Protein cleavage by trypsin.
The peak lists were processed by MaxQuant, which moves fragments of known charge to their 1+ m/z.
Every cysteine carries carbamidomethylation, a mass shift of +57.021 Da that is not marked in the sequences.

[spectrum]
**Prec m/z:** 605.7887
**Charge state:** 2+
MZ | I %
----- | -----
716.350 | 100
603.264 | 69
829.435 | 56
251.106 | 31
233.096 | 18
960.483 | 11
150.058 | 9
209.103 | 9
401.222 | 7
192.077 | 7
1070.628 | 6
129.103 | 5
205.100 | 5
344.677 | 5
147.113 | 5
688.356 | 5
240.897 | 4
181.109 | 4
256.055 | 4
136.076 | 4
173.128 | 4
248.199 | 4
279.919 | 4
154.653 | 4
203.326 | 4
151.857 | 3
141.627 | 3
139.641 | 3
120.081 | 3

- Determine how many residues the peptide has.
  A total of 10 residues.

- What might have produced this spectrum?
  - AHQEHIIMTM (almost certain)

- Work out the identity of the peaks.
  y_1 (150.058), y_2 (251.106), b_2 (209.103), b_5 (603.264), b_6 (716.350), b_7 (829.435), y_2-H2O (233.096), a_2 (181.109), a_6 (688.356)

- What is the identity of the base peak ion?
  The peak at m/z 716.350 is assigned to b_6, which represents the first 6 residues (AHQEHI), charge 1+.

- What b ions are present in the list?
  b2, b5, b6 and b7.